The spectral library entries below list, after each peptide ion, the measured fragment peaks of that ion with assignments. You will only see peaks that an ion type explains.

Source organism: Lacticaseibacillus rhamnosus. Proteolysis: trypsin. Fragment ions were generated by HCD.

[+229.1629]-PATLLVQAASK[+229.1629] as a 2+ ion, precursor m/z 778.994
1230.757 6.9 y10
1181.711 9.2 b10
1159.726 19.1 y9
1094.675 16.9 b9
1058.678 21.2 y8
1023.643 22.8 b8
952.603 35.2 b7
945.593 40.4 y7
832.511 47.2 y6
824.545 53.5 b6
770.486 22.9 p-17^2+
769.987 21.9 p-18^2+
733.441 55.9 y5
725.477 77.7 b5
716.418 11.3 y5-17
715.428 3.1 y5-18
697.481 5.8 a5
612.393 56.2 b4
605.383 38.3 y4
594.382 5.3 b4-18
584.400 8.4 a4
534.345 26.8 y3
499.308 46.8 b3
481.298 4.0 b3-18
471.313 6.3 a3
463.308 31.3 y2
398.261 36.1 b2
376.276 26.9 y1
370.265 10.2 a2
230.170 100.0 intact tag
Certainty: 99%

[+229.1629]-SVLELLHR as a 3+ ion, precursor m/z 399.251
771.483 11.0 b5
667.389 29.8 y5
658.397 68.4 b4
649.379 13.3 y5-18
630.404 10.3 a4
538.346 45.3 y4
529.355 65.7 b3
501.359 6.8 a3
425.262 65.1 y3
416.271 100.0 b2
408.236 3.6 y3-17
388.277 22.7 a2
317.202 31.1 b1
312.178 51.2 y2
295.151 13.0 y2-17
269.677 6.4 y4^2+
251.150 5.8 internal-LH
230.170 4.5 intact tag
213.135 11.5 y3^2+
175.119 43.0 y1
158.092 4.0 y1-17
157.108 3.5 y1-18
156.593 10.5 y2^2+
110.071 11.8 Imm-H
Certainty: 99%